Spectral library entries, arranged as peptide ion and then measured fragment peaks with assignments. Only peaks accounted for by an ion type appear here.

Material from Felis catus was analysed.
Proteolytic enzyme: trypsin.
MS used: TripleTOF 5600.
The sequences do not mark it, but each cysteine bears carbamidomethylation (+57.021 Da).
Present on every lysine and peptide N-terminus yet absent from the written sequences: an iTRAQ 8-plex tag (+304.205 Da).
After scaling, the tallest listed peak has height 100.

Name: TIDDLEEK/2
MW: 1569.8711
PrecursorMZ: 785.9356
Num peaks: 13
406.260 8 b1
451.321 12 y1
519.344 6 b2
580.370 6 y2
606.372 8 a3
709.410 7 y3
749.402 11 b4
862.493 10 b5
937.509 5 y5
991.506 12 b6
1052.536 5 y6
1165.634 6 y7
1570.882 100 precursor
Posterior probability: 0.99

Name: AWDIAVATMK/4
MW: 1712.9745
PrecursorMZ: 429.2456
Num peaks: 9
104.053 7 immonium M
159.093 21 immonium W
305.214 19 tag ion
376.249 37 b1
451.317 100 y1
582.357 8 y2
677.352 68 b3
790.435 10 b4
861.480 9 b5
Posterior probability: 0.99

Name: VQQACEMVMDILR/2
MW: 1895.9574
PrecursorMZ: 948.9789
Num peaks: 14
175.115 44 y1
376.284 29 a1
401.289 82 y3
404.280 100 b1
504.348 38 a2
516.316 29 y4
532.333 95 b2
1020.502 24 b6
1166.552 47 y9
1237.573 58 y10
1348.601 29 y11-NH3
1365.634 50 y11
1476.673 56 y12-NH3
1493.692 77 y12
Posterior probability: 0.99